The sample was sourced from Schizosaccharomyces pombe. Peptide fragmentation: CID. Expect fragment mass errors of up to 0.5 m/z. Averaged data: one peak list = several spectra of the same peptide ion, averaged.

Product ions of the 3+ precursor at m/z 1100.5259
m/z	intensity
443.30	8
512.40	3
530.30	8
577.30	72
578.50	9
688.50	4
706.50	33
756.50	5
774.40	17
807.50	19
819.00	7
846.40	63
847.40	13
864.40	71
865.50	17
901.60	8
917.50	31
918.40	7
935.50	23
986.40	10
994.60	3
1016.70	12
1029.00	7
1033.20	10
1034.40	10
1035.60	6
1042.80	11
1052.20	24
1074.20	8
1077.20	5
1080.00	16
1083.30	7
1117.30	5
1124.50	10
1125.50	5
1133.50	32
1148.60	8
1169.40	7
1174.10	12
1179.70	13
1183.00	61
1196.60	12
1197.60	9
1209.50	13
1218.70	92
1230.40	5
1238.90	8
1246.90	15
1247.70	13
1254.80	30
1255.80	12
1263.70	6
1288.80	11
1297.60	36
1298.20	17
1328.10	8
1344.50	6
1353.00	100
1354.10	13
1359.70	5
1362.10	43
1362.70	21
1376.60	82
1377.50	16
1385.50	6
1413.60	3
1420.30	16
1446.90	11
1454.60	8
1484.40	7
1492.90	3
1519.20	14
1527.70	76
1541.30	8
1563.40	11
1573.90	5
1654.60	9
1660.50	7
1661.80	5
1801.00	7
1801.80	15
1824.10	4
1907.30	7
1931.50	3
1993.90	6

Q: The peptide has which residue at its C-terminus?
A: It is arginine (R).

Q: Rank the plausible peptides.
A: IAEESPFPDPIEESLFSDVYVAGTEPAYAR
Conf.: 99%

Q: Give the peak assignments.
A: 443.30 (b4), 512.40 (b5-H2O), 530.30 (b5), 577.30 (y5), 688.50 (y6-H2O), 706.50 (y6 or y13^2), 774.40 (b7), 807.50 (y7), 819.00 (b15-H2O^2), 846.40 (y8-H2O), 864.40 (y8), 865.50 (y8 M+1), 901.60 (b16^2), 917.50 (y9-H2O), 918.40 (y9-H2O M+1), 935.50 (y9), 986.40 (b9), 1052.20 (b19^2), 1124.50 (b20-H2O^2), 1133.50 (b20^2), 1148.60 (y21-H2O^2), 1174.10 (b21-H2O^2), 1179.70 (y11-H2O), 1183.00 (b21^2), 1196.60 (b11), 1197.60 (y11), 1218.70 (b22^2), 1254.80 (y23-H2O^2), 1263.70 (y23^2), 1288.80 (b24-H2O^2), 1297.60 (b24^2), 1362.10 (b25^2), 1420.30 (y26-H2O^2), 1454.60 (b13), 1519.20 (b28-H2O^2 or b28-NH3^2), 1527.70 (b28^2), 1563.40 (b29^2), 1801.80 (b16)

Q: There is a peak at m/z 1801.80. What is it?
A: At m/z 1801.80: b16, corresponding to the first 16 residues (IAEESPFPDPIEESLF), charge 1+.

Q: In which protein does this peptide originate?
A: Pyruvate dehydrogenase E1 component subunit alpha, mitochondrial (pda1, Q10489), residues 369 to 398.

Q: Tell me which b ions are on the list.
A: b4, b5, b7, b9, b11, b13, b16, b19, b20, b21, b22, b24, b25, b28 and b29.